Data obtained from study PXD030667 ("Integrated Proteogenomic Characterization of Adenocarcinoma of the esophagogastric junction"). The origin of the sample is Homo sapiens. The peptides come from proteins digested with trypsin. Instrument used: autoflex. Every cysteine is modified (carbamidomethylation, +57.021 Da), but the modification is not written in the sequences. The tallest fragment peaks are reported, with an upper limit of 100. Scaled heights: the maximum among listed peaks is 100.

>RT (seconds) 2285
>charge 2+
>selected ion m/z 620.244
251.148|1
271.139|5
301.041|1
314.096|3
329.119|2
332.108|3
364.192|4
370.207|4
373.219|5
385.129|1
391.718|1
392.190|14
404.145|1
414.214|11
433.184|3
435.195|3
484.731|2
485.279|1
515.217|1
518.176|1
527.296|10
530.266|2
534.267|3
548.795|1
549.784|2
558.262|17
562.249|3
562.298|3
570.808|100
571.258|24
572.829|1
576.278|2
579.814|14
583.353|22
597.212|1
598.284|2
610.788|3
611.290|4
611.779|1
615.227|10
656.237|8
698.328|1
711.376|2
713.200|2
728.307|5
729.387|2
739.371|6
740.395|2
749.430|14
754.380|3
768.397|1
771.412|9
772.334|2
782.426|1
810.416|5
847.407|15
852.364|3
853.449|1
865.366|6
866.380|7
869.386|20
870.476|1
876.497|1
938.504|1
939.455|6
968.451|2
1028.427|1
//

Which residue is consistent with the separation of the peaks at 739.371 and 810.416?
It works out to 71.045, which fits alanine (A) (residue mass 71.037).

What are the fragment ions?
301.041  y_2
713.200  y_6
414.214  b_3
527.296  b_4
739.371  b_6
810.416  b_7
939.455  b_8
332.108  y_3-98
518.176  y_5-98
615.227  y_6-98
728.307  y_7-98
865.366  y_8-98
433.184  y_8-98^2+
1028.427  y_9-98
711.376  a_6
571.258  prec-98^2+

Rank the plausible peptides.
IYHLPDAES[Phospho]D
ID confidence: 99%

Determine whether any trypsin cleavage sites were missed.
The peptide contains none.

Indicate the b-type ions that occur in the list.
b3, b4, b6, b7 and b8.

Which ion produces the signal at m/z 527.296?
The peak at m/z 527.296 is b_4: the first 4 residues (IYHL), charge 1+.